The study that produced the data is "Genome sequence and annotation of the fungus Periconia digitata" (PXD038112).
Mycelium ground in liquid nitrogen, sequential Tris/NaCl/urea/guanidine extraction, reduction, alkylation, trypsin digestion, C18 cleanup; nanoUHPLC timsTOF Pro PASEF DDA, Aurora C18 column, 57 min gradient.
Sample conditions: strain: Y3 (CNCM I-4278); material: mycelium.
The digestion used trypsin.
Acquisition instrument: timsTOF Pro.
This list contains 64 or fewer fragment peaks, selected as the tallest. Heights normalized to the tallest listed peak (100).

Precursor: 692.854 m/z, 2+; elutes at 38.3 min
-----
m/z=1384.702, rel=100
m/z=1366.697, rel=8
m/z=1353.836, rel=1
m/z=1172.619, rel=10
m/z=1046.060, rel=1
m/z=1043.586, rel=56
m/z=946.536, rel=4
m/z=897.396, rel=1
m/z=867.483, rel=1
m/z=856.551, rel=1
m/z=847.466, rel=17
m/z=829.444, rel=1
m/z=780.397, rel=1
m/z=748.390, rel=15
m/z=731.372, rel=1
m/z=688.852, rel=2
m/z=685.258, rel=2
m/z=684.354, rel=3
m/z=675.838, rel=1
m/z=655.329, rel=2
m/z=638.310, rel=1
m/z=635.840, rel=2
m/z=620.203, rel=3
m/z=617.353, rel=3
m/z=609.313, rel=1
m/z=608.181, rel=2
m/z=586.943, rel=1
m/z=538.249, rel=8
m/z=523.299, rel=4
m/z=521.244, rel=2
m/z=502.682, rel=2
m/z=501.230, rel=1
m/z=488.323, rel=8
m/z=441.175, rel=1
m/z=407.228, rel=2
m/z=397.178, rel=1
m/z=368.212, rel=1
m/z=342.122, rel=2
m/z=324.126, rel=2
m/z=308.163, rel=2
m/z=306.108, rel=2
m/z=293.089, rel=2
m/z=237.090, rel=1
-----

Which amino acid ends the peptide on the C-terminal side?
The residue is arginine (R).

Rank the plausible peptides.
DPEPVVMELISR
Probability: 99%

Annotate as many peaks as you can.
y4 (488.323), y5 (617.353), y6 (748.390), y7 (847.466), y8 (946.536), y9 (1043.586), y10 (1172.619), b3 (342.122), b5 (538.249), b8 (897.396), y6-NH3 (731.372), y7-H2O (829.444), precursor-NH3++ (684.354), precursor (1384.702)

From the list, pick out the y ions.
y4, y5, y6, y7, y8, y9 and y10.

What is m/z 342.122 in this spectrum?
m/z 342.122: b3, the first 3 residues (DPE), charge 1+.

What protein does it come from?
Uncharacterized protein (PDIGIT_LOCUS5812, A0A9W4XTZ7), residues 364 to 375.